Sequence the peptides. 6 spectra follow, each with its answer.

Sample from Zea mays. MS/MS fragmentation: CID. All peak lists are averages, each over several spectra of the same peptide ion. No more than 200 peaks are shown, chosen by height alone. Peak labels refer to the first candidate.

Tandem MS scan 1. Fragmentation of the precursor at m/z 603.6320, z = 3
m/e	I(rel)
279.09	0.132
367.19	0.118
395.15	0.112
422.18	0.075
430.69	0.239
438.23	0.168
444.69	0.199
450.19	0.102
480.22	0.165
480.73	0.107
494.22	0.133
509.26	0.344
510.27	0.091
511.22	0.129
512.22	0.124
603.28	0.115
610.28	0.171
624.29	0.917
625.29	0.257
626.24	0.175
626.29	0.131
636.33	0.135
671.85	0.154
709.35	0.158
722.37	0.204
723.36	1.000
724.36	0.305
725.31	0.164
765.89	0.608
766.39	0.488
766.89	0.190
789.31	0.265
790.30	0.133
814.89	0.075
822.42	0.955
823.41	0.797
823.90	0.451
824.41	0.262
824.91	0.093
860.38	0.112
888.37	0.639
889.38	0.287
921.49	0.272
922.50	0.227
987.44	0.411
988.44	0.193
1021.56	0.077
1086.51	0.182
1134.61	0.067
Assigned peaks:
y(3) +GYK	367.19
y(4) +A	438.23
y(5) +A	509.26
y(6) +N[Deamidated]	624.29
y(7) +V	723.36
y(8) +V	822.42
y(9) +V	921.49
y(11) +NV	1134.61
y(12)^2+ +H	636.33
y(13)^2+ +A	671.85
y(14)^2+ +T	722.37
y(15)^2+ +S	765.89
y(16)^2+ +D	823.41
b(2) +YD	279.09
b(7)	789.31
b(7)^2+	395.15
b(8) +V	888.37
b(8)^2+	444.69
b(9) +V	987.44
b(9)^2+	494.22
b(10) +V	1086.51
y(16)-17^2+	814.89
a(8)	860.38
y(5) isotope	510.27
y(6) isotope	625.29
y(6) 2nd isotope	626.29
y(7) isotope	724.36
y(15)^2+ isotope	766.39
y(15)^2+ 2nd isotope	766.89
b(7) isotope	790.30
y(16)^2+ isotope	823.90
y(16)^2+ 2nd isotope	824.41
y(16)^2+ 3rd isotope	824.91
b(8) isotope	889.38
y(9) isotope	922.50
b(9) isotope	988.44
Assignment: YDSTAHNVVVVN[Deamidated]AAGYK
Probability: 0.99
Elemental formula: C80H121N21O27

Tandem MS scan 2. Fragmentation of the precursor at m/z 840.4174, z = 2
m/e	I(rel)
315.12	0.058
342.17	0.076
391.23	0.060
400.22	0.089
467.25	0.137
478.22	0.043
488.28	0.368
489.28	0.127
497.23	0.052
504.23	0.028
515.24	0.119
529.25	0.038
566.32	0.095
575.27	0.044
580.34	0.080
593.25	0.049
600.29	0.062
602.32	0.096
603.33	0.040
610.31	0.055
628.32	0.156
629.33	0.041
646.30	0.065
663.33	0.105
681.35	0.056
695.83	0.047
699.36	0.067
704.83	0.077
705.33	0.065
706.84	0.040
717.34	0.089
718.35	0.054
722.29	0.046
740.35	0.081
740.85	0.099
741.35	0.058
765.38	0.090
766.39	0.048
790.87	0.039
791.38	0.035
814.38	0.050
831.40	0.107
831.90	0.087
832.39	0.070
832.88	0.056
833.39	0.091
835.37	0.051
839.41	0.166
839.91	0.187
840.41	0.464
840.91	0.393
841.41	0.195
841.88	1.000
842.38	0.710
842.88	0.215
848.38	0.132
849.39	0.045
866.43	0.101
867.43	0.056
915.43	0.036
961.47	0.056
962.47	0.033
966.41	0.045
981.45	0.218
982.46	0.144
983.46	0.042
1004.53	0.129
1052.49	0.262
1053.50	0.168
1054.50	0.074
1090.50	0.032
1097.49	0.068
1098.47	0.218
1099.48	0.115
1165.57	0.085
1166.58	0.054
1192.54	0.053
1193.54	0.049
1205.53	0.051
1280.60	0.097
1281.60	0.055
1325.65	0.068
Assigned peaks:
y(3) +PFK	391.23
y(4) +P	488.28
y(5) +N	602.32
y(6) +Y	765.38
y(7) +T	866.43
y(8) +D	981.45
y(9) +A	1052.49
y(10) +L	1165.57
y(11) +D	1280.60
y(12)^2+ +Q	704.83
y(13)^2+ +A	740.35
y(14)^2+ +T	790.87
b(4)	400.22
b(5) +D	515.24
b(6) +L	628.32
b(7) +A	699.36
b(8) +D	814.38
b(9) +T	915.43
b(11) +YN	1192.54
y(12)-18^2+	695.83
b(5)-18	497.23
b(6)-18	610.31
b(7)-18	681.35
precursor-18^2+	831.40
precursor^2+	840.41
int. AQD	315.12
y(4) isotope	489.28
y(5) isotope	603.33
b(6) isotope	629.33
y(12)^2+ isotope	705.33
y(13)^2+ isotope	740.85
y(13)^2+ 2nd isotope	741.35
y(6) isotope	766.39
y(14)^2+ isotope	791.38
precursor-18^2+ isotope	831.90
precursor-18^2+ 2nd isotope	832.39
precursor-18^2+ 3rd isotope	832.88
precursor^2+ isotope	840.91
precursor^2+ 2nd isotope	841.41
y(7) isotope	867.43
y(8) isotope	982.46
y(8) 2nd isotope	983.46
y(9) isotope	1053.50
y(9) 2nd isotope	1054.50
y(10) isotope	1166.58
b(11) isotope	1193.54
y(11) isotope	1281.60
Assignment: VTAQDLADTYNPPFK
Probability: 0.99
Elemental formula: C76H114N18O25

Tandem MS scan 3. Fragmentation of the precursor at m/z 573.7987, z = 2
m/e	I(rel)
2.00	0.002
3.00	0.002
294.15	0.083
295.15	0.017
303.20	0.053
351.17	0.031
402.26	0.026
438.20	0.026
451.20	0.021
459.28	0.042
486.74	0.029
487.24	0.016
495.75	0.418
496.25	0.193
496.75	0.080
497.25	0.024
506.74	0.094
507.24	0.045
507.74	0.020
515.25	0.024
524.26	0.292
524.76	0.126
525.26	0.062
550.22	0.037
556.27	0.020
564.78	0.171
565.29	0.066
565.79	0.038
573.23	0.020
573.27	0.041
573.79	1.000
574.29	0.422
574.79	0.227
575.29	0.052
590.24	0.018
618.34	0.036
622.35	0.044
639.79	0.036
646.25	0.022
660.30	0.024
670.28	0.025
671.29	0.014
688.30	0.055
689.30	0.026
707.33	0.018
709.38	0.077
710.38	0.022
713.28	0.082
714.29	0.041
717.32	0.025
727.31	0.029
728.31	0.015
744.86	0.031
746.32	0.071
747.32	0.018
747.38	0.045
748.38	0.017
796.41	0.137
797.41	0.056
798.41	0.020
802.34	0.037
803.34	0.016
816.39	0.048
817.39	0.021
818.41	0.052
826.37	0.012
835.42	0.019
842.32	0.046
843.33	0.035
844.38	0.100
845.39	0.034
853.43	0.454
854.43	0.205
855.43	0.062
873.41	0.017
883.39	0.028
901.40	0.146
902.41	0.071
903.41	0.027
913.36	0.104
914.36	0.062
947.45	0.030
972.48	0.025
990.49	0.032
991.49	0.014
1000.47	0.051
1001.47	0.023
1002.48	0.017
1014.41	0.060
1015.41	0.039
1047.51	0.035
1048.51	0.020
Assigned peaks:
y(3) +GVK	303.20
y(4) +V	402.26
y(5) +G	459.28
y(6) +Y	622.35
y(7) +S	709.38
y(8) +S	796.41
y(9) +G	853.43
y(10) +H	990.49
y(10)^2+	495.75
y(11) +G	1047.51
y(11)^2+	524.26
b(3) +VGH	294.15
b(4) +G	351.17
b(5) +S	438.20
b(7) +SY	688.30
b(9) +GV	844.38
b(10) +G	901.40
b(10)^2+	451.20
b(11) +V	1000.47
y(9)-18	835.42
y(10)-18	972.48
y(10)-18^2+	486.74
y(11)-18^2+	515.25
b(7)-18	670.28
b(8)-18	727.31
b(9)-18	826.37
b(10)-18	883.39
a(7)	660.30
a(9)	816.39
a(10)	873.41
precursor-18^2+	564.78
precursor^2+	573.79
b(3) isotope	295.15
y(10)-18^2+ isotope	487.24
y(10)^2+ isotope	496.25
y(10)^2+ 2nd isotope	496.75
y(10)^2+ 3rd isotope	497.25
y(11)^2+ isotope	524.76
y(11)^2+ 2nd isotope	525.26
precursor-18^2+ isotope	565.29
precursor-18^2+ 2nd isotope	565.79
precursor^2+ isotope	574.29
precursor^2+ 2nd isotope	574.79
precursor^2+ 3rd isotope	575.29
b(7)-18 isotope	671.29
b(7) isotope	689.30
y(7) isotope	710.38
b(8)-18 isotope	728.31
y(8) isotope	797.41
y(8) 2nd isotope	798.41
a(9) isotope	817.39
b(9) isotope	845.39
y(9) isotope	854.43
y(9) 2nd isotope	855.43
b(10) isotope	902.41
b(10) 2nd isotope	903.41
y(10) isotope	991.49
b(11) isotope	1001.47
b(11) 2nd isotope	1002.48
y(11) isotope	1048.51
Assignment: VGHGSSYGVGVK
Probability: 0.99
Elemental formula: C50H79N15O16

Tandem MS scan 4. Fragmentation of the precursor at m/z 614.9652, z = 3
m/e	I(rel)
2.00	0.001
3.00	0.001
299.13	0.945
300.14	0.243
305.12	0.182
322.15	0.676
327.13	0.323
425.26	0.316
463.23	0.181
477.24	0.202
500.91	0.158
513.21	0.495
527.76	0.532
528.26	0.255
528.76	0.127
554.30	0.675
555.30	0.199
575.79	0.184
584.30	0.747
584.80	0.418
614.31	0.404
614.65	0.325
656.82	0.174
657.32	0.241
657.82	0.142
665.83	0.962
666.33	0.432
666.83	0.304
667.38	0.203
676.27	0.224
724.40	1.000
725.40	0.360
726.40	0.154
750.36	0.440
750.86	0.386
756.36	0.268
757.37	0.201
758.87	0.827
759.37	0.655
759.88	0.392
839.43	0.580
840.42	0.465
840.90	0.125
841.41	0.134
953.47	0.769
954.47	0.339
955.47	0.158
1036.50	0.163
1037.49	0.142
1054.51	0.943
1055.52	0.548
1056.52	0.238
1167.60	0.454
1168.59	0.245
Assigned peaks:
y(3) +HLR	425.26
y(4) +E	554.30
y(5) +I	667.38
y(6) +G	724.40
y(7) +D	839.43
y(8) +N	953.47
y(8)^2+	477.24
y(9) +T	1054.51
y(9)^2+	527.76
y(10) +L	1167.60
y(10)^2+	584.30
y(11)^2+ +Y	665.83
y(12)^2+ +W	758.87
b(2) +YY	327.13
b(3) +W	513.21
b(4) +Y	676.27
y(9)-18	1036.50
y(9)-17	1037.49
y(10)-17^2+	575.79
y(11)-18^2+	656.82
y(11)-17^2+	657.32
y(12)-17^2+	750.36
a(2)	299.13
int. WYL	463.23
a(2) isotope	300.14
y(9)^2+ isotope	528.26
y(9)^2+ 2nd isotope	528.76
y(4) isotope	555.30
y(10)^2+ isotope	584.80
y(11)-17^2+ isotope	657.82
y(11)^2+ isotope	666.33
y(11)^2+ 2nd isotope	666.83
y(6) isotope	725.40
y(6) 2nd isotope	726.40
y(12)-17^2+ isotope	750.86
y(12)^2+ isotope	759.37
y(12)^2+ 2nd isotope	759.88
y(7) isotope	840.42
y(7) 2nd isotope	841.41
y(8) isotope	954.47
y(8) 2nd isotope	955.47
y(9) isotope	1055.52
y(9) 2nd isotope	1056.52
y(10) isotope	1168.59
Assignment: YYWYLTNDGIEHLR
Probability: 0.99
Elemental formula: C87H119N21O24

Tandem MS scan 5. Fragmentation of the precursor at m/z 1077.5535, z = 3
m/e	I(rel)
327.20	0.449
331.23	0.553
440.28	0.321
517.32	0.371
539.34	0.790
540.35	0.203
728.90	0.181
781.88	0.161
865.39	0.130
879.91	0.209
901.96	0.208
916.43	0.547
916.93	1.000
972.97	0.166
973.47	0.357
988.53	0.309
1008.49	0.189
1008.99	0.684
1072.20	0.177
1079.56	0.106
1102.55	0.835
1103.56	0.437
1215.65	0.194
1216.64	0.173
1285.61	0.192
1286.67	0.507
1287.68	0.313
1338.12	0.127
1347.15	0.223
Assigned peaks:
y(3) +LAK	331.23
y(5) +SV	517.32
y(9)	988.53
y(10) +N	1102.55
y(11) +L	1215.65
y(12) +A	1286.67
y(14)^2+ +GL	728.90
y(17)^2+ +MSQ	901.96
b(3) +VVQ	327.20
b(4) +L	440.28
b(5) +V	539.34
y(25)-17^2+	1338.12
b(5) isotope	540.35
y(10) isotope	1103.56
y(11) isotope	1216.64
y(12) isotope	1287.68
Assignment: VVQLVNSTTDEELMSQGLALNDDLQSVLAK
Probability: 0.90
Elemental formula: C137H232N36O51S

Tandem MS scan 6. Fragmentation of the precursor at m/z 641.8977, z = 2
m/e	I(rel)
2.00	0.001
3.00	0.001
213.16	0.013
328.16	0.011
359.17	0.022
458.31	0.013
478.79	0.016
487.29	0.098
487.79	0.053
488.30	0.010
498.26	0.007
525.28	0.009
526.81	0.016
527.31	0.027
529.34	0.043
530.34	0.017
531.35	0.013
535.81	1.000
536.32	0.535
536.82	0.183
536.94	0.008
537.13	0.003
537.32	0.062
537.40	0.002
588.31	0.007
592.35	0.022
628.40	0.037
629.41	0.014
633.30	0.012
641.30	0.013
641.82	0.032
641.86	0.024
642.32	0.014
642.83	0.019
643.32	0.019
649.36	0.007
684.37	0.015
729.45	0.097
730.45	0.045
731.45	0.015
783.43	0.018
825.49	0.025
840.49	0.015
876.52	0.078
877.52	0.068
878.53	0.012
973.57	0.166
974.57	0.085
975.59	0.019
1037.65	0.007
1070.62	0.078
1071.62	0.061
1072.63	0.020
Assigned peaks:
y(4)	458.31
y(5) +A	529.34
y(6) +V	628.40
y(7) +T	729.45
y(8) +F	876.52
y(9) +P	973.57
y(9)^2+	487.29
y(10) +P	1070.62
y(10)^2+	535.81
y(11)^2+ +L	592.35
b(2) +VL	213.16
y(10)-18^2+	526.81
y(9)^2+ isotope	487.79
y(9)^2+ 2nd isotope	488.30
y(5) isotope	530.34
y(10)^2+ isotope	536.32
y(10)^2+ 2nd isotope	536.82
y(10)^2+ 3rd isotope	537.32
y(6) isotope	629.41
y(7) isotope	730.45
y(7) 2nd isotope	731.45
y(8) isotope	877.52
y(8) 2nd isotope	878.53
y(9) isotope	974.57
y(9) 2nd isotope	975.59
y(10) isotope	1071.62
y(10) 2nd isotope	1072.63
Assignment: VLPPFTVAAVLR
Probability: 0.99
Elemental formula: C62H103N15O14